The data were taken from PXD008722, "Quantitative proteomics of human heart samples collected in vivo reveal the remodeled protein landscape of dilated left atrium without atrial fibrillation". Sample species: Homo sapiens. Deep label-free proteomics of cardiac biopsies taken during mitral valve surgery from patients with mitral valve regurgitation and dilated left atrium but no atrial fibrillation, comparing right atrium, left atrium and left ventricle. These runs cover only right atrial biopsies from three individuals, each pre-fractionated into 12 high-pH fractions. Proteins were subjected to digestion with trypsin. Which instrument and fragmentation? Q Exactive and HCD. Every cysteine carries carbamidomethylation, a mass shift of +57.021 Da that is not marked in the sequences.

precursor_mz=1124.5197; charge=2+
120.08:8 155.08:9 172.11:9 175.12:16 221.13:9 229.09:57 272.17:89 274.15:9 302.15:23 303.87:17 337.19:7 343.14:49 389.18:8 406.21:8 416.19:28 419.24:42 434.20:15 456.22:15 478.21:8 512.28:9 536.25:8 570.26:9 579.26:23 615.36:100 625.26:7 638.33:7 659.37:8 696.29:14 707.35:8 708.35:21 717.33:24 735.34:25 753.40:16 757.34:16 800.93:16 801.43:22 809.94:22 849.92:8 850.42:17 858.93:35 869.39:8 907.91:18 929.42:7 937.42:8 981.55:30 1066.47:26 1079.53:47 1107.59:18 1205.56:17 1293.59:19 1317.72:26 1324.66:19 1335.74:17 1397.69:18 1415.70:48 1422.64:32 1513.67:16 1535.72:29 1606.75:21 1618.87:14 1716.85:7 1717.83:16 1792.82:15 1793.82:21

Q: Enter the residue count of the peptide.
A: 20 residues.

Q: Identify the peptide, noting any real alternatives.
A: NNNIDAAIENIENMLTSEN[Deamidated]K
Estimated probability: 0.95
Not ruled out: nothing close

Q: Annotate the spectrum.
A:
b2	229.09
b3	343.14
b4	456.22
y4	478.21
y5	579.26
b6-NH3	625.26
b7-NH3	696.29
y8	937.42
y9	1066.47
y11	1293.59
y12	1422.64
y13	1535.72
y14	1606.75
y16	1792.82
y16 M+1	1793.82

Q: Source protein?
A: Leucine-rich PPR motif-containing protein, mitochondrial (LRPPRC, P42704), residues 1190 to 1209.